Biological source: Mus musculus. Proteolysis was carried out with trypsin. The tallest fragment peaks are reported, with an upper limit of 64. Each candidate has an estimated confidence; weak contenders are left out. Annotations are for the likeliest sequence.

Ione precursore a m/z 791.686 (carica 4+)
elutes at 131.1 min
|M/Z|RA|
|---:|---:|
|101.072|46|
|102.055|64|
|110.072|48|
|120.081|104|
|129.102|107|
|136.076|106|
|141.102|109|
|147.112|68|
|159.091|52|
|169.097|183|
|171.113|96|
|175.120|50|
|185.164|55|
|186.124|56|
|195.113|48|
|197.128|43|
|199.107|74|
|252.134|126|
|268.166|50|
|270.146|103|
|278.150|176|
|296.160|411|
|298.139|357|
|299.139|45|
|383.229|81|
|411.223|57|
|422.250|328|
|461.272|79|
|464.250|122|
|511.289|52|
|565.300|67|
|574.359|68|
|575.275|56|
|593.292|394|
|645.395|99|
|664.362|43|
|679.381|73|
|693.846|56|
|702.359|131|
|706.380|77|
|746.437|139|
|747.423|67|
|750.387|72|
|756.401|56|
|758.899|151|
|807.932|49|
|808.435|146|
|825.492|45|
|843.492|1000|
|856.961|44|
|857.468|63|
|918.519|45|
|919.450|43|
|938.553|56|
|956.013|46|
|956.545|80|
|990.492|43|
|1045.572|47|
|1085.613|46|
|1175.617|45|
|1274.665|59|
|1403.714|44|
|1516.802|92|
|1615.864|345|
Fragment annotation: 147.11 (y1); 461.27 (y4); 574.36 (y5); 645.40 (y6); 746.44 (y7); 843.49 (y8); 422.25 (y8²⁺); 1085.61 (y10); 919.45 (b7); 990.49 (b8); 1175.62 (b9); 1274.67 (b10); 1403.71 (b11); 702.36 (b11²⁺); 1516.80 (b12); 758.90 (b12²⁺); 1615.86 (b13); 808.44 (b13²⁺); 856.96 (b14²⁺); 956.01 (b16²⁺); 129.10 (y1-H2O); 825.49 (y8-H2O); 938.55 (y9-H2O); 268.17 (b3-H2O); 693.85 (b11-NH3²⁺); 750.39 (b12-NH3²⁺); 141.10 (int PA-CO); 169.10 (int PA); 171.11 (int PT-CO); 195.11 (int PP); 197.13 (int VP); 199.11 (int PT); 252.13 (int TPA-H2O); 270.15 (int TPA); 278.15 (int PPT-H2O); 296.16 (int PPT); 298.14 (int PAE); 383.23 (int IPTA); 411.22 (int PAEI); 464.25 (int PPTPA); 511.29 (int PTAIQ); 593.29 (int PPTPAE); 101.07 (imm. Q); 102.06 (imm. E); 110.07 (imm. H); 120.08 (imm. F); 136.08 (imm. Y); 159.09 (imm. W); 857.47 (b14²⁺ iso1)
Sequences that fit:
1. LATFWHYAK[Carbamidomethyl]VELVPPTPAEIPTAIQSVK, probability 85%
Modified residues: carbamidomethylation on K9 | Matched intensity: 88% | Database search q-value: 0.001 | Protein's organism: Mus musculus | Neutral mass: 3162.715 Da